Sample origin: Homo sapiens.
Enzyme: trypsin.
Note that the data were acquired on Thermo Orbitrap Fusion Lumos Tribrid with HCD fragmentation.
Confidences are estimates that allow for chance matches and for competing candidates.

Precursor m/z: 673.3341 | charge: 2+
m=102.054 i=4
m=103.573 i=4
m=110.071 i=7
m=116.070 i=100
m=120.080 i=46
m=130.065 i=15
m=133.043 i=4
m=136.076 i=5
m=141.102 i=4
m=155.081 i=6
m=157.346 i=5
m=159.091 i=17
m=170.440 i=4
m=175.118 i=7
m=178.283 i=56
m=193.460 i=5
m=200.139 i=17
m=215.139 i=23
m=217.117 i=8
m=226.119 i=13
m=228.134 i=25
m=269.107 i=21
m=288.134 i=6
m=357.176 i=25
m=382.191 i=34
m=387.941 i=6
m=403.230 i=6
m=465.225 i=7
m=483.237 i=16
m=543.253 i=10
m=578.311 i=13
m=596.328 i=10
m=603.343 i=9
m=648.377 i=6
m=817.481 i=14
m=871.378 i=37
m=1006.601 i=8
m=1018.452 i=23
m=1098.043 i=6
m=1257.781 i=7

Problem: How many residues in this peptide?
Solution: 11 residues long.

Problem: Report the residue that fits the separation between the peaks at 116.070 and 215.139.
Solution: The gap equals 99.069 and corresponds to valine (V), which has a residue mass of 99.068.

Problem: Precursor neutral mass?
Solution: 1344.654 Da, where the mass equals 2 times (m/z − 1.00728).

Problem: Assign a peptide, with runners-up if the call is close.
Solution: MHITLC[Carbamidomethyl]DFIVP, 99%

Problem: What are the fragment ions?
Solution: 116.07 -> y1 | 215.14 -> y2 | 269.11 -> b2 | 382.19 -> b3 | 483.24 -> b4 | 871.38 -> b7 | 1018.45 -> b8 | 465.23 -> b4-H2O | 578.31 -> b5-H2O | 110.07 -> immonium H | 120.08 -> immonium F | 133.04 -> immonium C(cam)

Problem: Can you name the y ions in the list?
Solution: y1 and y2.

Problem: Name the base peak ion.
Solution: Assignment for m/z 116.070: y1, i.e. the last residue (P), charge 1+.

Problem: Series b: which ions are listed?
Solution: b2, b3, b4, b7 and b8.